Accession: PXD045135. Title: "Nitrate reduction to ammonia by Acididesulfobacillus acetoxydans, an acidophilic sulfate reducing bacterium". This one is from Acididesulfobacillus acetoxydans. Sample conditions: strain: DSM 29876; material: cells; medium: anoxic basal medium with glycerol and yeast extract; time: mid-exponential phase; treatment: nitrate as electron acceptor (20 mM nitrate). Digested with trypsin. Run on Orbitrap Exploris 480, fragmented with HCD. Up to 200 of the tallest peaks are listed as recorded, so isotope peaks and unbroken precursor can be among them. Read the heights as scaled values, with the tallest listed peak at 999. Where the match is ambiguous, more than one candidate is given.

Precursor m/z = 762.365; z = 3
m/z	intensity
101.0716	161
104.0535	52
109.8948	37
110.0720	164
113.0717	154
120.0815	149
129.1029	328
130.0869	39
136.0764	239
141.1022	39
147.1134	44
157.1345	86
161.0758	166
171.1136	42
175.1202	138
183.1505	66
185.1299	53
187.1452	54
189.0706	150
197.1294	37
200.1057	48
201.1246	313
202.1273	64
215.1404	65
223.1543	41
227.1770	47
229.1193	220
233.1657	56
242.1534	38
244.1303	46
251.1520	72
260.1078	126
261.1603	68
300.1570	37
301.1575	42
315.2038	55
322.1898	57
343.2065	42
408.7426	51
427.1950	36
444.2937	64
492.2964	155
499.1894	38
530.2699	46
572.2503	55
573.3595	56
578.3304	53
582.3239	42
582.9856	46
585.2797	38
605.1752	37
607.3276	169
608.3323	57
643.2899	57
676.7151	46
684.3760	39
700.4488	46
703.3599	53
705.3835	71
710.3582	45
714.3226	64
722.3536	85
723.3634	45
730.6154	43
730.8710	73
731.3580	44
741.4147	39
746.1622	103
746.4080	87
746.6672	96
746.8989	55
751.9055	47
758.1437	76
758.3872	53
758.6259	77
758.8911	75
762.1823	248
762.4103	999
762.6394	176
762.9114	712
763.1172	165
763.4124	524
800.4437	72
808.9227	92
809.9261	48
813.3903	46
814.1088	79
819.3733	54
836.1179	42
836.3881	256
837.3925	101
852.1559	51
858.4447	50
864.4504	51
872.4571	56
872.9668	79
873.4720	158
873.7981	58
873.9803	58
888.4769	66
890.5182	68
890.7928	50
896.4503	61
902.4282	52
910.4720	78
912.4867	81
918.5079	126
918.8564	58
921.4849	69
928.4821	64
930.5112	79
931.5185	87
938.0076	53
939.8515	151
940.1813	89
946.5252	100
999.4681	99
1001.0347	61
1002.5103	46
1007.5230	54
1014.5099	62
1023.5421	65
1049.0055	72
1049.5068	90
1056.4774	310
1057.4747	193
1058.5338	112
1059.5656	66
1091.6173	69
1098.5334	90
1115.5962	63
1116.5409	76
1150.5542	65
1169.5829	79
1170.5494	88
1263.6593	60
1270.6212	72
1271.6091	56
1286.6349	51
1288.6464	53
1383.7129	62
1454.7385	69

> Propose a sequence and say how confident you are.
GMAAYAEHALTLGYNDDGIFR (confidence 99%)

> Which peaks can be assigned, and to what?
| m/z | ion |
|---|---|
| 175.1202 | y1+ |
| 322.1898 | y2+ |
| 492.2964 | y4+ |
| 607.3276 | y5+ |
| 722.3536 | y6+ |
| 836.3881 | y7+ |
| 999.4681 | y8+ |
| 1056.4774 | y9+ |
| 1169.5829 | y10+ |
| 585.2797 | y10++ |
| 1270.6212 | y11+ |
| 1383.7129 | y12+ |
| 1454.7385 | y13+ |
| 896.4503 | y16++ |
| 1049.0055 | y19++ |
| 189.0706 | b2+ |
| 260.1078 | b3+ |
| 1116.5409 | b11+ |
| 1286.6349 | b13+ |
| 819.3733 | y7-NH3+ |
| 1098.5334 | b11-H2O+ |
| 161.0758 | a2+ |
| 104.0535 | immonium M |
| 110.0720 | immonium H |
| 120.0815 | immonium F |
| 136.0764 | immonium Y |
| 608.3323 | y5+ isotope |
| 723.3634 | y6+ isotope |
| 837.3925 | y7+ isotope |
| 1049.5068 | y19++ isotope |
| 1057.4747 | y9+ isotope |
Probable co-eluting peptide: DIAQLM(ox)KAEGLIKDVETIQDDKQGVIR, 4+, precursor 761.42. Ions: b2+ 229.1193, b3+ 300.1570, y4+ 444.2937, y6+ 700.4488, y8+ 930.5112